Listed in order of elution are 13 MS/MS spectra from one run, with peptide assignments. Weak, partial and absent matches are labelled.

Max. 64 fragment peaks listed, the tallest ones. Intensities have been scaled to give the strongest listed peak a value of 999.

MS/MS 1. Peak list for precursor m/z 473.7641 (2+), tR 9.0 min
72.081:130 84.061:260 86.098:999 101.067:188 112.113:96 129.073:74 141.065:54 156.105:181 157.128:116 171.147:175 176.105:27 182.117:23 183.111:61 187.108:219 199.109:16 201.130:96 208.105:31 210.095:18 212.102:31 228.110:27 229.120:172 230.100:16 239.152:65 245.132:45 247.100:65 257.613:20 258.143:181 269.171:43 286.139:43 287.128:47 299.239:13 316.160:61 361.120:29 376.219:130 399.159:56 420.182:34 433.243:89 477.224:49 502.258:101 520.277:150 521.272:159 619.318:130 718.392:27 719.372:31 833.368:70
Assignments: y3 +TQK at 376.219, y4 +G at 433.243, y5 +S at 520.277, y7 +VV at 718.392, b2 +LD at 229.120, y2-NH3 at 258.143, y5-H2O at 502.258, a2 at 201.130, internal VS at 187.108, imm. V at 72.081, imm. L/I at 86.098
Putative IDs:
- LDVVSGTQK: secure, 99%
Elemental formula: C40H71N11O15 | Matched intensity: 49% | Cleavage: one end was not made by the enzyme

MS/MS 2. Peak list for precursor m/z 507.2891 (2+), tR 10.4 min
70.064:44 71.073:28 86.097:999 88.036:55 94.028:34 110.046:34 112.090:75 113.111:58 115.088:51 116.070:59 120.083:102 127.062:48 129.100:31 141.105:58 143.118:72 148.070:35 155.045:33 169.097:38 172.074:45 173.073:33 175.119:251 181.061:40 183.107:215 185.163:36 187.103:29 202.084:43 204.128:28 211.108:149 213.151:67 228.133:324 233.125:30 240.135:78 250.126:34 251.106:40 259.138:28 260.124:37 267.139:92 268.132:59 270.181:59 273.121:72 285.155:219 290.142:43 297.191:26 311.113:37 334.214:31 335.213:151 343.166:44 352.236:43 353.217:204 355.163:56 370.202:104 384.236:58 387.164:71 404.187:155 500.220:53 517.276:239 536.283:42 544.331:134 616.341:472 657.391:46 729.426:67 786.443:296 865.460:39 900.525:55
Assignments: y1 +R at 175.119, y2 +D at 290.142, y3 +N at 404.187, y4 +I at 517.276, y4²⁺ at 259.138, y5 +V at 616.341, y6 +I at 729.426, y7 +G at 786.443, b2 +LN at 228.133, b3 +G at 285.155, y2-NH3 at 273.121, y3-NH3 at 387.164, b2-NH3 at 211.108, b3-H2O at 267.139, b3-NH3 at 268.132, internal NG at 172.074, internal GIV at 270.181, internal IND at 343.166, imm. L/I at 86.097, imm. D at 88.036, imm. R-NH3 at 112.090
Putative IDs:
- LNGIVINDR: secure, 99%
Elemental formula: C43H76N14O14 | Matched intensity: 60% | Cleavage: one end was not made by the enzyme

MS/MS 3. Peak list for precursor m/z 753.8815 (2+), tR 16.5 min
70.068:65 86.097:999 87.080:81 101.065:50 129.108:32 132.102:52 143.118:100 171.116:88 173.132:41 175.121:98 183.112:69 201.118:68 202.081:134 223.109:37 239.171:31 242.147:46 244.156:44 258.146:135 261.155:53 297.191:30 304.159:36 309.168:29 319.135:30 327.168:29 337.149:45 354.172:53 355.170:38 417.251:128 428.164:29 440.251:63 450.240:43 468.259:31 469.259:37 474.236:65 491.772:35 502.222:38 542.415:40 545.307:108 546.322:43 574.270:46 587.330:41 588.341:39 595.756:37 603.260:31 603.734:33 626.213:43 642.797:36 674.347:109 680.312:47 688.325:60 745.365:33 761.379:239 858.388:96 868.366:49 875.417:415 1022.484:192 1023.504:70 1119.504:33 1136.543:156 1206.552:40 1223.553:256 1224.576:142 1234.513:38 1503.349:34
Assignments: y1 +R at 175.121, y2 +E at 304.159, y3 +I at 417.251, y4 +Q at 545.307, y5 +E at 674.347, y6 +S at 761.379, y7 +N at 875.417, y8 +F at 1022.484, y9 +N at 1136.543, y10 +S at 1223.553, b2 +IG at 171.116, y7-NH3 at 858.388, y9-NH3 at 1119.504, y10-NH3 at 1206.552, y10-H2O²⁺ at 603.260, y12-H2O²⁺ at 688.325, b5-NH3 at 468.259, a2 at 143.118, p-NH3²⁺ at 745.365, internal SN at 202.081, internal QI at 242.147, internal GIS at 258.146, imm. L/I at 86.097, y8+i at 1023.504, y10+i at 1224.576
Putative IDs:
- IGISNFNSEQIER: secure, 99%
Elemental formula: C64H103N19O23 | Matched intensity: 69% | Cleavage: one end was not made by the enzyme

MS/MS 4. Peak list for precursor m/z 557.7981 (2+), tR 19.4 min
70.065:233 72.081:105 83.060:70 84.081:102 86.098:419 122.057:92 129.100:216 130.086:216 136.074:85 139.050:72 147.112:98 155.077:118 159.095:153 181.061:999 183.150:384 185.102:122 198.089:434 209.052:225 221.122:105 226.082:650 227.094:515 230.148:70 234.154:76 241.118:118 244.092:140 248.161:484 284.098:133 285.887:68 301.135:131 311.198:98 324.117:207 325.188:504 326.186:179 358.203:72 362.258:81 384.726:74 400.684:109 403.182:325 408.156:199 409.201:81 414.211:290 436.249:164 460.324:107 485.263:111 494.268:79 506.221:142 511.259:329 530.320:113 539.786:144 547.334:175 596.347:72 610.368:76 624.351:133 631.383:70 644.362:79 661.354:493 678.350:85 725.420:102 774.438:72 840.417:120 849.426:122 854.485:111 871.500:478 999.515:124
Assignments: y1 +K at 147.112, y2 +T at 248.161, y4 +WL at 547.334, y5 +N at 661.354, y6 +I at 774.438, y7 +P at 871.500, y7²⁺ at 436.249, b2 +QD at 244.092, y1-H2O at 129.100, y1-NH3 at 130.086, y2-H2O at 230.148, y5-NH3 at 644.362, y7-NH3 at 854.485, y8-NH3²⁺ at 485.263, b2-H2O at 226.082, b3-NH3 at 324.117, b7-H2O at 849.426, internal PIN at 325.188, internal INW at 414.211, internal PINW at 511.259, internal PINWL at 624.351, imm. P at 70.065, imm. K-NH3 at 84.081, imm. L/I at 86.098, internal PIN+i at 326.186
Putative IDs:
- QDPINWLTK: secure, 99%
Elemental formula: C51H79N13O15 | Matched intensity: 49%

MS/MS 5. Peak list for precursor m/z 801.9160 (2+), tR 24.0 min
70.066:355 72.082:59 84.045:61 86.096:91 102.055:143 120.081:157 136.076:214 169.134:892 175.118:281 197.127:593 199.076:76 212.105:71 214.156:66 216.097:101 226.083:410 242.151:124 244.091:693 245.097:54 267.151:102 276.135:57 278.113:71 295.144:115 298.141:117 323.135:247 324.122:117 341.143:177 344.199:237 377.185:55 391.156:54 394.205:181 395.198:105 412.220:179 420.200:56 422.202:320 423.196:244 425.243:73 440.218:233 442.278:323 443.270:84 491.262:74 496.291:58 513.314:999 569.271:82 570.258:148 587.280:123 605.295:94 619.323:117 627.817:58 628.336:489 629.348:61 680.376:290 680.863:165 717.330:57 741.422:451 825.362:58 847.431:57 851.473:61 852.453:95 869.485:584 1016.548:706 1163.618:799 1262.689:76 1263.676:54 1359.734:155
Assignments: y1 +R at 175.118, y4 +PAV at 442.278, y5 +A at 513.314, y6 +D at 628.336, y7 +L at 741.422, y8 +Q at 869.485, y9 +F at 1016.548, y10 +F at 1163.618, y11 +V at 1262.689, y12 +P at 1359.734, y12²⁺ at 680.376, b2 +EN at 244.091, b3 +P at 341.143, b4 +V at 440.218, b5 +F at 587.280, y4-NH3 at 425.243, y5-NH3 at 496.291, y8-H2O at 851.473, y8-NH3 at 852.453, b2-H2O at 226.083, b3-H2O at 323.135, b3-NH3 at 324.122, b4-H2O at 422.202, b5-H2O at 569.271, b5-NH3 at 570.258, b6-NH3 at 717.330, a1 at 102.055, a2 at 216.097, a4 at 412.220, internal PV-CO at 169.134, internal PV at 197.127, internal NP at 212.105, internal QL-CO at 214.156, internal QL at 242.151, internal FF-CO at 267.151, internal FQ at 276.135, internal FF at 295.144, internal PVF at 344.199, internal VFF at 394.205, internal FFQ at 423.196, internal PVFF at 491.262, internal PVFFQ at 619.323, imm. P at 70.066, imm. V at 72.082, imm. E-H2O at 84.045, imm. L/I at 86.096, imm. F at 120.081, b2+i at 245.097, y6+i at 629.348, y11+i at 1263.676
Putative IDs:
- ENPVFFQLDAPAVR: secure, 99%
Elemental formula: C74H111N19O21 | Matched intensity: 91% | Cleavage: one end was not made by the enzyme

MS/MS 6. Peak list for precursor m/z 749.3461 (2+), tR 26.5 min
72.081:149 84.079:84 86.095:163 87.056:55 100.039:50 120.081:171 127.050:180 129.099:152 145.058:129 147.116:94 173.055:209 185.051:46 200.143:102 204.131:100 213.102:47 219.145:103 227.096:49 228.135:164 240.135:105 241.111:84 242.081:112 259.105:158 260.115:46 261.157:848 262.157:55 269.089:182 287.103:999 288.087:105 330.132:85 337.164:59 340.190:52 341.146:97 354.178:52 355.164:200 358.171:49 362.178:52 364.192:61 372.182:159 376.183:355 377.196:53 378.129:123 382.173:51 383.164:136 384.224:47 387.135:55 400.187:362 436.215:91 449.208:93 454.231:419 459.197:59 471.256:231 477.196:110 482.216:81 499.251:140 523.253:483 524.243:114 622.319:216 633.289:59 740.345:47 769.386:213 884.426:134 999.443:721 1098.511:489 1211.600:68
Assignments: y1 +K at 147.116, y2 +G at 204.131, y3 +G at 261.157, y4 +D at 376.183, y5 +F at 523.253, y6 +V at 622.319, y7 +F at 769.386, y8 +D at 884.426, y9 +D at 999.443, y10 +V at 1098.511, y11 +L at 1211.600, b2 +N[Deamidated]G at 173.055, b3 +N at 287.103, b4 +L at 400.187, b5 +V at 499.251, y1-H2O at 129.099, y4-H2O at 358.171, b3-H2O at 269.089, b4-H2O at 382.173, b4-NH3 at 383.164, b5-NH3 at 482.216, a2 at 145.058, a3 at 259.105, a4 at 372.182, a5 at 471.256, p-H2O²⁺ at 740.345, internal NL-CO at 200.143, internal NL at 228.135, internal VDD at 330.132, internal DDF at 378.129, internal GNLV at 384.224, internal VDDF at 477.196, imm. V at 72.081, imm. K-NH3 at 84.079, imm. L/I at 86.095, imm. N at 87.056, imm. F at 120.081, y3+i at 262.157
Putative IDs:
- N[Deamidated]GNLVDDFVFDGGK: secure, 98%
Elemental formula: C66H96N16O24 | Matched intensity: 77%

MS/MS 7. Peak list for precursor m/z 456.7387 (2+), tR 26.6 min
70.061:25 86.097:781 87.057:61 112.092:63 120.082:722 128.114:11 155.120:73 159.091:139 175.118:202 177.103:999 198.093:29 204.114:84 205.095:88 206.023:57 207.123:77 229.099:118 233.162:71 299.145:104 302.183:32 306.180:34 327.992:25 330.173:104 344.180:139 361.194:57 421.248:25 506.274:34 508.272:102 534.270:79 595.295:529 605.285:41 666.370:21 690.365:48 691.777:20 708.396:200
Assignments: y1 +R at 175.118, y2 +W at 361.194, y3 +F at 508.272, y4 +S at 595.295, b2 +GF at 205.095, y5-H2O at 690.365, b5-H2O at 534.270, a2 at 177.103, imm. L/I at 86.097, imm. F at 120.082, imm. W at 159.091
Putative IDs:
- GFLSFWR: secure, 99%
Elemental formula: C46H61N11O9 | Matched intensity: 72% | Cleavage: one end was not made by the enzyme

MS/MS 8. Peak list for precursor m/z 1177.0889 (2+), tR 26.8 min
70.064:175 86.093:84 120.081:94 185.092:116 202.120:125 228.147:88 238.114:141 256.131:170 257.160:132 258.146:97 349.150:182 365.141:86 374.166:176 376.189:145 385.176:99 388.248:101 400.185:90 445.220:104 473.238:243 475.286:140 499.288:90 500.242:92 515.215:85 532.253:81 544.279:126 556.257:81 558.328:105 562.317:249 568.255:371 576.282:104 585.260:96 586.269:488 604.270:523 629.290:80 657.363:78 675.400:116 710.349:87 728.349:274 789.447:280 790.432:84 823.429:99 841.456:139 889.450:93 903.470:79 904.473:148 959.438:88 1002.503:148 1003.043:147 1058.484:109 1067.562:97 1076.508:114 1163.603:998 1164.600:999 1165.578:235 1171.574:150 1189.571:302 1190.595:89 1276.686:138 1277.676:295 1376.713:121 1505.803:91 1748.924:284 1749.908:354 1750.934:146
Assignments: y3 +LQK at 388.248, y4 +S at 475.286, y5 +S at 562.317, y6 +L at 675.400, y7 +N at 789.447, y8 +N[Deamidated] at 904.473, y9 +Y at 1067.562, y10 +P at 1164.600, y11 +I at 1277.676, y12 +V at 1376.713, y13 +E at 1505.803, y15 +PF at 1749.908, y18²⁺ +PSA at 1003.043, b4 at 349.150, b7 +PSA at 604.270, b11 at 1076.508, b12 +I at 1189.571, y2-H2O at 257.160, y2-NH3 at 258.146, b6-H2O at 515.215, b7-H2O at 586.269, b10-H2O at 959.438, b11-H2O at 1058.484, b12-H2O at 1171.574, a7 at 576.282, internal SP at 185.092, internal PSA at 256.131, internal PFE at 374.166, internal FEV at 376.189, internal PFEV at 473.238, internal PSAPFE at 629.290, imm. P at 70.064, imm. L/I at 86.093, imm. F at 120.081, y15+i at 1750.934
Putative IDs:
- GFGSPSAPFEVIPYN[Deamidated]NLSSLQK: uncertain, 60%
- GFGSPSAPFEVIPYNN[Deamidated]LSSLQK: outside chance, 35%
These differ only in where the modification sits.

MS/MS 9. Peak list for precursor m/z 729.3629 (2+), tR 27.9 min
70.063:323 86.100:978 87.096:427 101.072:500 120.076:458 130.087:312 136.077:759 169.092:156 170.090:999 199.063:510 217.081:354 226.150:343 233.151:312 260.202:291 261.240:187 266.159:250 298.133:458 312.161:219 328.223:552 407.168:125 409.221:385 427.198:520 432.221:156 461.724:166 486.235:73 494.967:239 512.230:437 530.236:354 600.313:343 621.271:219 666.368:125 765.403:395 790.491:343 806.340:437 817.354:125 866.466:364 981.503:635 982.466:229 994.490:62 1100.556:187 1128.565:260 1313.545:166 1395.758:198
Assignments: y2 +LK at 260.202, y5 +QDY at 666.368, y6 +V at 765.403, y7 +T at 866.466, y8 +D at 981.503, y9 +F at 1128.565, b2 +ES at 217.081, y1-NH3 at 130.087, b3-H2O at 312.161, imm. Q at 101.072, imm. Y at 136.077
Putative IDs:
- ESLFDTVQDYLK: secure, 99%
Elemental formula: C66H100N14O23 | Matched intensity: 28% | Cleavage: one end was not made by the enzyme

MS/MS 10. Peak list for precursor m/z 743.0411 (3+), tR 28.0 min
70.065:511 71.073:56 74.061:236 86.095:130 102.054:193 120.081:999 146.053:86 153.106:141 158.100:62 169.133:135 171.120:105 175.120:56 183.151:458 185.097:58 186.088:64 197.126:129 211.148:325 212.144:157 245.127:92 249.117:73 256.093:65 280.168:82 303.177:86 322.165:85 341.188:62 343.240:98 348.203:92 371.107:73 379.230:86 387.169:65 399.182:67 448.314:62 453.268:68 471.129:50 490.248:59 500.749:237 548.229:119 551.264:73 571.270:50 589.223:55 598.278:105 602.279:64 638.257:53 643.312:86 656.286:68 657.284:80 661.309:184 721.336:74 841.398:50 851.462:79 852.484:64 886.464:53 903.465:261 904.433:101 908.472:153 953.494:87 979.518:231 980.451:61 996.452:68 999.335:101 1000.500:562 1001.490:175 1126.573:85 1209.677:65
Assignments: y1 +R at 175.120, y4 +EED at 548.229, y5 +I at 661.309, y7 +LE at 903.465, y8 +P at 1000.500, y8²⁺ at 500.749, y9²⁺ +T at 551.264, b2 +LP at 211.148, b8 at 851.462, b9 +G at 908.472, b10 +A at 979.518, b11 +F at 1126.573, y5-H2O at 643.312, y5-H2O²⁺ at 322.165, y6-NH3²⁺ at 387.169, a2 at 183.151, internal PV-CO at 169.133, internal PV at 197.126, internal PVSD at 399.182, internal PLEI at 453.268, imm. P at 70.065, imm. T at 74.061, imm. L/I at 86.095, imm. E at 102.054, imm. F at 120.081, y8+i at 1001.490
Putative IDs:
- LPLPVSDEGAFTPLEIEEDR: secure, 99%
Elemental formula: C99H155N23O35 | Matched intensity: 66% | Cleavage: one end was not made by the enzyme

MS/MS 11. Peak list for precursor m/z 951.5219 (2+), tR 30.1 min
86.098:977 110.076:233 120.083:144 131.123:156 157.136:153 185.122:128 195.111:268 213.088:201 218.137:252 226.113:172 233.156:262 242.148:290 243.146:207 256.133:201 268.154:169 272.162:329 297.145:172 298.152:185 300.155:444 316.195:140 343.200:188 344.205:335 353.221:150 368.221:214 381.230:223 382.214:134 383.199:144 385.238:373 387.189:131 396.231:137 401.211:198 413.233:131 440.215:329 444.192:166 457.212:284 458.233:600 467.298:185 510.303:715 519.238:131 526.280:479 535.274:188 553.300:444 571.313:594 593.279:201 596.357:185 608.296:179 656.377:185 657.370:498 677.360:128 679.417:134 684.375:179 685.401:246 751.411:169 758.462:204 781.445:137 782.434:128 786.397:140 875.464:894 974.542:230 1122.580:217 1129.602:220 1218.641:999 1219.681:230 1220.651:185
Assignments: y5 at 608.296, y8 +PVA at 875.464, y9 +V at 974.542, y11 +PF at 1218.641, b2 +IA at 185.122, b3 +D at 300.155, b4 +I at 413.233, b6 +TG at 571.313, b7 +L at 684.375, b8 +P at 781.445, y12-H2O²⁺ at 657.370, b6-H2O at 553.300, a2 at 157.136, a3 at 272.162, a4 at 385.238, internal DITG at 387.189, internal PVANK at 510.303, imm. L/I at 86.098, imm. F at 120.083
Putative IDs:
- IADITGLPFVPVANKFEA: secure, 99%
Elemental formula: C90H140N20O25 | Matched intensity: 45% | Cleavage: one end was not made by the enzyme

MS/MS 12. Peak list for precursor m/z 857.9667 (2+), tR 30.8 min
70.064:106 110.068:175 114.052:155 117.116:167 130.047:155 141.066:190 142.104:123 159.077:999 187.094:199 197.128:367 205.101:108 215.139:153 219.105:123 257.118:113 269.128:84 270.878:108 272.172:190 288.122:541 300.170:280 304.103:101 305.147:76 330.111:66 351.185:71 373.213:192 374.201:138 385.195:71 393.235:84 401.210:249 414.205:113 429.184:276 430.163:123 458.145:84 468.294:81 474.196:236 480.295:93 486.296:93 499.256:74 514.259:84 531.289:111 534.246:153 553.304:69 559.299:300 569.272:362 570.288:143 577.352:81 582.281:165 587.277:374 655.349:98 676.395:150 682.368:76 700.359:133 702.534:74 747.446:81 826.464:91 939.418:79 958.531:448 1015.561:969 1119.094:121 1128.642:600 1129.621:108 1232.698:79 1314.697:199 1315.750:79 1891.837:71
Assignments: y3 +FAR at 393.235, y5 +LA at 577.352, y6 +V at 676.395, y7 +A at 747.446, y9 +PN at 958.531, y10 +G at 1015.561, y11 +L at 1128.642, y12 +W at 1314.697, b2 +TG at 159.077, b3 +E at 288.122, b4 +I at 401.210, b5 +W at 587.277, b6 +L at 700.359, b2-H2O at 141.066, b5-H2O at 569.272, b6-H2O at 682.368, internal IW-CO at 272.172, internal IW at 300.170, imm. P at 70.064
Putative IDs:
- TGEIWLGPNAVLAFAR: secure, 99%
Elemental formula: C80H123N21O21 | Matched intensity: 52% | Cleavage: one end was not made by the enzyme

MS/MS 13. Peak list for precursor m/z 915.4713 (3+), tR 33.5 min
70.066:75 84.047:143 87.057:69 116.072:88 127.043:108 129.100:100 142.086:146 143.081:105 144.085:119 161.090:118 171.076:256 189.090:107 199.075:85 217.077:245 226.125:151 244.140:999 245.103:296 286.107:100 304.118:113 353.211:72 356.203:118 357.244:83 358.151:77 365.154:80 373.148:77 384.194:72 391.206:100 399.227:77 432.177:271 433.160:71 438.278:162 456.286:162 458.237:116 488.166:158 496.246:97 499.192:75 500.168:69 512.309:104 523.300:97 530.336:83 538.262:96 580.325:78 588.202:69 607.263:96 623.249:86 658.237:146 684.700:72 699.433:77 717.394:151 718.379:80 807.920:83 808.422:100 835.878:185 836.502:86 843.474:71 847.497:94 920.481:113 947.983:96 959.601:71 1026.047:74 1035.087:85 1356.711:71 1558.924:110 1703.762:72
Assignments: y3 +IPK at 357.244, y6 +KDV at 699.433, y8 +IF at 959.601, y18²⁺ at 1035.087, b2 +ST at 189.090, b3 +N[Deamidated] at 304.118, b4 +E at 433.160, y1-H2O at 129.100, y18-H2O²⁺ at 1026.047, b2-H2O at 171.076, b3-H2O at 286.107, b6-H2O at 658.237, a2 at 161.090, imm. P at 70.066, imm. E-H2O at 84.047, imm. N at 87.057
Putative IDs:
- STN[Deamidated]EQDPSTLLEQNLNIFKDVIPK: favoured, 75%

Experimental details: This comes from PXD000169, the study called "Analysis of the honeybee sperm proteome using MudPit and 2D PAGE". Sampled organism(s): Apis mellifera. The study catalogues the proteins of honeybee sperm. Sperm was separated from seminal fluid of pooled ejaculates from sexually mature males and analysed by 2D PAGE with LC-MS of spots and by gel-free MudPIT. Sample details: material: sperm; time: adult male, 2-3 weeks after emergence; method: MudPIT, strong cation exchange then C18, Agilent QTOF. Proteins were cut into peptides with trypsin.